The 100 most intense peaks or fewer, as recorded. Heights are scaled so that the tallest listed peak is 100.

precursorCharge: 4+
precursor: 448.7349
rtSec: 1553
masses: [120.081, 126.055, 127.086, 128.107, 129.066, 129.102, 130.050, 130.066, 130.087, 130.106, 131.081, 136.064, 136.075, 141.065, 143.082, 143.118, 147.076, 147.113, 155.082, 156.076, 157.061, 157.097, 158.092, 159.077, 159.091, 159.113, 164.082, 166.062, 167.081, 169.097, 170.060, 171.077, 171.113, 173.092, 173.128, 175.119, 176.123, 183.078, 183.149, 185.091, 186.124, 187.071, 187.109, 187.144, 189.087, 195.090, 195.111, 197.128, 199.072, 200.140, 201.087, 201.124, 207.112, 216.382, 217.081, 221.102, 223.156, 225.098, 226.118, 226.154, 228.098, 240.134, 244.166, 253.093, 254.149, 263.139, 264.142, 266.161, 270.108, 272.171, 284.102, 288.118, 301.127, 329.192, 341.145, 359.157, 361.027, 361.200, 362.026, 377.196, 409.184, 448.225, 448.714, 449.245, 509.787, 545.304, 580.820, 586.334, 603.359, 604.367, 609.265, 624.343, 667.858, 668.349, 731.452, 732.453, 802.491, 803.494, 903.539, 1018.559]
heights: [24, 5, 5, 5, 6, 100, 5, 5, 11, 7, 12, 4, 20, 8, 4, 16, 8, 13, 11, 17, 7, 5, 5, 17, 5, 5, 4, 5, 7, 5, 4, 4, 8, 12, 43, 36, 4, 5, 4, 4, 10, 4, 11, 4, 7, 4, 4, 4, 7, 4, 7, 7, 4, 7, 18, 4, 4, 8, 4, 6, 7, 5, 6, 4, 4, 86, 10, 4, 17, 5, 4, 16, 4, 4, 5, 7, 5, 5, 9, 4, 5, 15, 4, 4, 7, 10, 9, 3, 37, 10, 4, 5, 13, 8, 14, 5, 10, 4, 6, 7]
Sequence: ASEAVSSAADTAKGAATKR
Match confidence: very strong, 99%
PTMs: none
Molecular formula: C72H126N24O29
Share of listed intensity explained: 27%
Observed mass: 1790.910 Da
Order taken from the database: A1-S2, G14-K18
Fragment annotation:
175.119  y1
603.359  y6
731.452  y7
802.491  y8
903.539  y9
1018.559  y10
509.787  y10²⁺
545.304  y11²⁺
580.820  y12²⁺
624.343  y13²⁺
667.858  y14²⁺
159.077  b2
288.118  b3
359.157  b4
158.092  y1-NH3
586.334  y6-NH3
141.065  b2-H2O
270.108  b3-H2O
341.145  b4-H2O
131.081  a2
176.123  y1+i
604.367  y6+i
732.453  y7+i
803.494  y8+i

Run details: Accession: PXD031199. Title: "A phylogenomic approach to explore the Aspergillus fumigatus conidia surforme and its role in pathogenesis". Experimental condition: material: conidial surface peptides (trypsin shaving); medium: potato dextrose agar. Digestion enzyme: trypsin. These spectra were measured on Q Exactive HF.